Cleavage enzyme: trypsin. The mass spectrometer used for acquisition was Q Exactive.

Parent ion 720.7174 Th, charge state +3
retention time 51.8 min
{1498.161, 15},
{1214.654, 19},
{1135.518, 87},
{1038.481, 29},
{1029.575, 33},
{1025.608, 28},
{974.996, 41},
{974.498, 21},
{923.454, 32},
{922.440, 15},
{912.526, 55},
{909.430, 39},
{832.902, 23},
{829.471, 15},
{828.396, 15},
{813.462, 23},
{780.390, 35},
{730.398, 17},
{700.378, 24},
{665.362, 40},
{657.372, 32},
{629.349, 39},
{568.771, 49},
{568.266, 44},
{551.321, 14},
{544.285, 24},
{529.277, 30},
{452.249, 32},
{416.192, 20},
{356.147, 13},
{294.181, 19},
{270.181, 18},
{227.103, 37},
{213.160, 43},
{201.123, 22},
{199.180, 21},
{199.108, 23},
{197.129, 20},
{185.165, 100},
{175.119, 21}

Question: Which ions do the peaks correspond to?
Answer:
* 185.165 = a2
* 1135.518 = y10
* 912.526 = b9
* 568.771 = y10(2+) isotope
* 568.266 = y10(2+)
* 213.160 = b2
* 974.996 = y18(2+) isotope
* 665.362 = y6
* 909.430 = y8
* 227.103 = int(PE)
* 780.390 = y7
* 452.249 = y4
* 529.277 = int(PGFNL)
* 1038.481 = y9
* 1025.608 = b10
* 199.108 = int(PE-CO)
* 974.498 = y18(2+)
* 416.192 = int(PGFN)
* 294.181 = y2
* 270.181 = b3
* 551.321 = y5
* 356.147 = int(PEE)

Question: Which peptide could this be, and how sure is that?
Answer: VIGVKPGFNLPEEN[+0.9840]NVSAFK
ID confidence: probable, 90%
Other candidates: VIGVKPGFNLPEENN[+0.9840]VSAFK - unlikely, 10%
The site of the modification is ambiguous.

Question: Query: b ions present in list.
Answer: b2, b3, b9 and b10.

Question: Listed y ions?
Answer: y2, y4, y5, y6, y7, y8, y9, y10 and y18.

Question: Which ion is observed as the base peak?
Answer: Ion: a2. m/z: 185.165. Corresponds to the first 2 residues (VI), charge 1+, minus CO.

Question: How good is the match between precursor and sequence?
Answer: The mass error is +1.9 ppm, as the calculated m/z is 720.7160.